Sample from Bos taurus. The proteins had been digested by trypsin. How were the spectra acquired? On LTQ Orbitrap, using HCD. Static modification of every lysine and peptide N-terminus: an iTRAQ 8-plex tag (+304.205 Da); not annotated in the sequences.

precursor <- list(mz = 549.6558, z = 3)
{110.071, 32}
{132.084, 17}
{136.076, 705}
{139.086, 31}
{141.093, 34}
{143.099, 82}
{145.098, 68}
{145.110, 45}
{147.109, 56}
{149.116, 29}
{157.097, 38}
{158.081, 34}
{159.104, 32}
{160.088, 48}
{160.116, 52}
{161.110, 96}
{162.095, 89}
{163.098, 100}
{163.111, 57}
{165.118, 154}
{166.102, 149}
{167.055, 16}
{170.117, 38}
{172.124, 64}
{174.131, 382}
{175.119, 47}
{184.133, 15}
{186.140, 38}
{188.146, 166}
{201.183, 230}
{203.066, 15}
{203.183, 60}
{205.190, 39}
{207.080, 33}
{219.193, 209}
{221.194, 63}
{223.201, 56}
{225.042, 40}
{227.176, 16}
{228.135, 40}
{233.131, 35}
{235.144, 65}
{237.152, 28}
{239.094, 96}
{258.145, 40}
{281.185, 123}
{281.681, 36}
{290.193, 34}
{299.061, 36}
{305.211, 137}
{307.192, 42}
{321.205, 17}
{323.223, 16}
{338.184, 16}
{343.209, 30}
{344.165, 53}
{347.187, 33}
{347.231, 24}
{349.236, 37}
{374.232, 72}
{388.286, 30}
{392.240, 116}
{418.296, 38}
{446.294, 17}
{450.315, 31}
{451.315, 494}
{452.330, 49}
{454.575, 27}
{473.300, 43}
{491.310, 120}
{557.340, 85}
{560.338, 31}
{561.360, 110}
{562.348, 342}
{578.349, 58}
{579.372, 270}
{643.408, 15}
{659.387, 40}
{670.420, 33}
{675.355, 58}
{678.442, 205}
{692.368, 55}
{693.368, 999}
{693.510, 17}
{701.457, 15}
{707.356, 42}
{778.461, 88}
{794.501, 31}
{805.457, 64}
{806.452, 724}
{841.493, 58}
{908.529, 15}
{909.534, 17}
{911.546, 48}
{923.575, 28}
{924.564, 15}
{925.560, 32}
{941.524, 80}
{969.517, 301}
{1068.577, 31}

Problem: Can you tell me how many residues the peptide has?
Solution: 9 amino acid residues.

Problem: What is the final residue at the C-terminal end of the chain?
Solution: K (lysine).

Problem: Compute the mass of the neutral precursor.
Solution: By the relation M = (m/z − 1.00728) × 3, M is 1645.946 Da.

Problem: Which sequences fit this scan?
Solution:
1. SVSDLYVQK (confidence 0.99)

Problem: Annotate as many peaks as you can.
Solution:
136.076	imm. Y
203.066	SD internal
228.135	VQ internal
281.681	y2-NH3++
290.193	y2++
305.211	intact tag
392.240	b1
451.315	y1
473.300	b2-H2O
491.310	b2
560.338	b3-H2O
561.360	y2-H2O
562.348	y2-NH3
578.349	b3
579.372	y2
675.355	b4-H2O
678.442	y3
693.368	b4
778.461	a5
806.452	b5
841.493	y4
941.524	a6
969.517	b6
1068.577	b7

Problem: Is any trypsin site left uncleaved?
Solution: None present.

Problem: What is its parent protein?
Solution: Serpin family D member 1 (SERPIND1, F6R4P6), residues 287 to 295.

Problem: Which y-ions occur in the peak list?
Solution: y1, y2, y3 and y4.

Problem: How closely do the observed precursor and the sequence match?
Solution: Since the calculated m/z is 549.6573, the error works out to -2.7 ppm.